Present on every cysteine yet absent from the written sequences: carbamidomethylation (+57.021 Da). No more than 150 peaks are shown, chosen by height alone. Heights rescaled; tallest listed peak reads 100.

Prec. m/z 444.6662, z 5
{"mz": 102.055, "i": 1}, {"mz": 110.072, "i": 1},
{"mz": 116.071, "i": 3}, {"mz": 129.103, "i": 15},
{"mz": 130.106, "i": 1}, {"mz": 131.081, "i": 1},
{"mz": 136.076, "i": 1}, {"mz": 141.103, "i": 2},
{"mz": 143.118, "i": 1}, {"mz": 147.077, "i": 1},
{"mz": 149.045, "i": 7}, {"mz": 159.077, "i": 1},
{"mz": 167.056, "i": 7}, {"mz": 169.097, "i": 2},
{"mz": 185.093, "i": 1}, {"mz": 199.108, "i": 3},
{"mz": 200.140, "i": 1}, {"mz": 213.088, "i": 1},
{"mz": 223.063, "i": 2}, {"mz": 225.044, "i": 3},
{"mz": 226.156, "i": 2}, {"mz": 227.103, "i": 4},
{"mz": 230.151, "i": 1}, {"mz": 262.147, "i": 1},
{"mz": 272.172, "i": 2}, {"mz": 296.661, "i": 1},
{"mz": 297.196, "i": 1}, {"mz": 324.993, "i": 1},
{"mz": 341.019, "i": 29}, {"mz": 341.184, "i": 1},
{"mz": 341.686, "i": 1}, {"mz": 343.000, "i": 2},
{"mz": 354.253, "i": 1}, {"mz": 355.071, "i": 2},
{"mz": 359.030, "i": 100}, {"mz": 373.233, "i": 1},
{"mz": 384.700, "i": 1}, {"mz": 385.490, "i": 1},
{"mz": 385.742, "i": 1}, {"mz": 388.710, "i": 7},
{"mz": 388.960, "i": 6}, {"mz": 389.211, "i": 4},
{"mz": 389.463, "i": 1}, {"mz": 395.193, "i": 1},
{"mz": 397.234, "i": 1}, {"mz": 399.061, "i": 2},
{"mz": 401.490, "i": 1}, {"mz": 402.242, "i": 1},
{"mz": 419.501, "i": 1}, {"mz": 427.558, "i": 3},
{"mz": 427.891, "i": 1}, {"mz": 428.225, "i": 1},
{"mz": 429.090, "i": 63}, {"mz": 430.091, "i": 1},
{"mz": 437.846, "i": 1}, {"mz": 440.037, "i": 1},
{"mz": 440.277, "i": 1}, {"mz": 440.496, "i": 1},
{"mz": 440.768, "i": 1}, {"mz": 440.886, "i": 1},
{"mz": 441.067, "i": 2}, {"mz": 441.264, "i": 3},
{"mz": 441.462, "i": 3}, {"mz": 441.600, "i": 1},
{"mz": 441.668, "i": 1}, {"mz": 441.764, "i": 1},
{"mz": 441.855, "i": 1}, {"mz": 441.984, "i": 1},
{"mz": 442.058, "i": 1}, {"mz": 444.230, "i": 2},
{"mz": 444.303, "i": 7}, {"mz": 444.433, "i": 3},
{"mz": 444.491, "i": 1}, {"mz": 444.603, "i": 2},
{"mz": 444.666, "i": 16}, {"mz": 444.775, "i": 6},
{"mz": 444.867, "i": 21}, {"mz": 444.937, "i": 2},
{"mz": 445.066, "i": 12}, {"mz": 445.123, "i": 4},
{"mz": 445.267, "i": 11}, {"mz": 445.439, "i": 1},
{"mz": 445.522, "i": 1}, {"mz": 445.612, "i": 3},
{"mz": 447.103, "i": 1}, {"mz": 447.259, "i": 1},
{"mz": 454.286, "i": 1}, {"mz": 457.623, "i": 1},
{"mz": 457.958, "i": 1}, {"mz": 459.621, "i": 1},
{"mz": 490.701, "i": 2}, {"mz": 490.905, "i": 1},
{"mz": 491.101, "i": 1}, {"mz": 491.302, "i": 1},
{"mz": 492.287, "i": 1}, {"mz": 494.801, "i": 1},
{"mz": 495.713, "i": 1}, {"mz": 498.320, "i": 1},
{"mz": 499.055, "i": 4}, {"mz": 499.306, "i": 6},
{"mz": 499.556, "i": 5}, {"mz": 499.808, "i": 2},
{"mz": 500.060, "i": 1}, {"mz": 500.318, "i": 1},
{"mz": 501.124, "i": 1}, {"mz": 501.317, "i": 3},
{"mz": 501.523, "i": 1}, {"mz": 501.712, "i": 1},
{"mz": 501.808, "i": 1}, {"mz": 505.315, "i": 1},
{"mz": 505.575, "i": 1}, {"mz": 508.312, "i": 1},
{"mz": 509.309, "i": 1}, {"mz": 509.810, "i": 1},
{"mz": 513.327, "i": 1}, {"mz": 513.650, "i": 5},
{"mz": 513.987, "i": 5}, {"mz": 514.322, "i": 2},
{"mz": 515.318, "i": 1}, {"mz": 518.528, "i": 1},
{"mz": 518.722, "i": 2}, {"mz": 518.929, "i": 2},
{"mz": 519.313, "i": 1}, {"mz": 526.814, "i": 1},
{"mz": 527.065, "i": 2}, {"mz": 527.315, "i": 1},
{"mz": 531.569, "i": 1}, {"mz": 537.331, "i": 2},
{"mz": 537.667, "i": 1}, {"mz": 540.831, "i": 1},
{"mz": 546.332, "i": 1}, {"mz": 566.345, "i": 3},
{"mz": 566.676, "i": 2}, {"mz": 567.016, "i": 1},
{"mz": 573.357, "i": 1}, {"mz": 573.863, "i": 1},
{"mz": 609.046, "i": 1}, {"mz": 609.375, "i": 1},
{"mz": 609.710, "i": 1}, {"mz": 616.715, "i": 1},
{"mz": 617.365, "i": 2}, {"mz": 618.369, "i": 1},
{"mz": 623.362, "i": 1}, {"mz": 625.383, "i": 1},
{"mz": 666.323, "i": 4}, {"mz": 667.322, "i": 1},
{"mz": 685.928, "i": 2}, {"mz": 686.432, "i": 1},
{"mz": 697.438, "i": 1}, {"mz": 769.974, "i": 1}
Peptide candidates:
* PEPAKSAPAPKKGSKKAVTKAQ 0.90
Modifications: none
Formula: C98H171N29O29
Theoretical neutral mass: 2218.2798 Da
Backbone bonds with an ion: 13 of 21
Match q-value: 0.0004
Peak annotations: immonium E at 102.055, y1 at 147.077, a2 at 199.108, b2 at 227.103, b5++ at 262.147, b6-H2O++ at 296.661, b7++ at 341.184, b7++ isotope at 341.686, y7++ at 373.233, b4 at 395.193, precursor-H2O^5 at 441.067, precursor-NH3^5 at 441.264, precursor-NH3^5 isotope at 441.462, precursor^5 at 444.666, precursor^5 isotope at 444.867, precursor^5 2nd isotope at 445.066, precursor^5 3rd isotope at 445.267, y4 at 447.259, y13+++ at 457.623, y13+++ isotope at 457.958, b15+++ at 492.287, y10++ at 509.309, y10++ isotope at 509.810, y15+++ at 513.650, y15+++ isotope at 513.987, y15+++ 2nd isotope at 514.322, y16+++ at 537.331, y16+++ isotope at 537.667, y5 at 546.332, y17+++ at 566.345, y17+++ isotope at 566.676, y17+++ 2nd isotope at 567.016, y11++ at 573.357, y11++ isotope at 573.863, y18+++ at 609.046, y18+++ isotope at 609.375, y18+++ 2nd isotope at 609.710, y6 at 617.365, y6 isotope at 618.369, y13++ at 685.928, y13++ isotope at 686.432, y15++ at 769.974

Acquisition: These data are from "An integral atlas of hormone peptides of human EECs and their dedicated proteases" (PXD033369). Species of origin: Homo sapiens. Recorded for this sample: genotype: wild type. The peptides under study were measured in the absence of a protease digestion step. The experiment used Orbitrap Exploris 480 as its mass spectrometer.